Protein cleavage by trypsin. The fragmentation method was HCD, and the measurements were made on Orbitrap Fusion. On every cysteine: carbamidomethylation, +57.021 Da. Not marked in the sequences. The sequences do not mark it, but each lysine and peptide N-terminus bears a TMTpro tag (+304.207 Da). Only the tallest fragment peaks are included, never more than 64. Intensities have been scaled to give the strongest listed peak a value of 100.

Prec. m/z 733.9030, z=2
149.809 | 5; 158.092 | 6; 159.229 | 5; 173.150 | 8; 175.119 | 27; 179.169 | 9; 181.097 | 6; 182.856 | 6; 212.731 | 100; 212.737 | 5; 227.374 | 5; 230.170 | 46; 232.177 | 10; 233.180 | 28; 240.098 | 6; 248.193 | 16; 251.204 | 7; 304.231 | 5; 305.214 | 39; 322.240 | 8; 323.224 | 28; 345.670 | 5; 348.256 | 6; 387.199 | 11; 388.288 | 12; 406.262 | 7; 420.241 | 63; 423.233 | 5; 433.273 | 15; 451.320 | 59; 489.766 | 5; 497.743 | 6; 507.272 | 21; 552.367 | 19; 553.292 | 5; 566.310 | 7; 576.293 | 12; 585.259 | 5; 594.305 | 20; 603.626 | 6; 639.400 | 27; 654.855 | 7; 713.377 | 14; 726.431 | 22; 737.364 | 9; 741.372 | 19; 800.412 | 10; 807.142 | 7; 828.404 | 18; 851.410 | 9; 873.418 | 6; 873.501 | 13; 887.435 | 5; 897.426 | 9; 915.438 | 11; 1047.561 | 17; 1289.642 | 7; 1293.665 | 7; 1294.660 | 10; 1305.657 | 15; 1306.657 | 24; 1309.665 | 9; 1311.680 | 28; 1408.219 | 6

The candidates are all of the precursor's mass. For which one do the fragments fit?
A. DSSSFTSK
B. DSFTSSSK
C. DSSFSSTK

Answer: C (DSSFSSTK). Matching the b and y ions to the spectrum gives 8 for A, 4 for B and 12 for C.

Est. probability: 0.99
Annotation: [(420.241, "b1"), (451.320, "y1"), (305.214, "cleaved tag"), (639.400, "y3"), (726.431, "y4"), (507.272, "b2"), (594.305, "b3"), (741.372, "b4"), (552.367, "y2"), (828.404, "b5"), (1047.561, "y7"), (713.377, "a4"), (873.501, "y5"), (576.293, "b3-H2O"), (915.438, "b6"), (800.412, "a5"), (897.426, "b6-H2O"), (566.310, "a3")]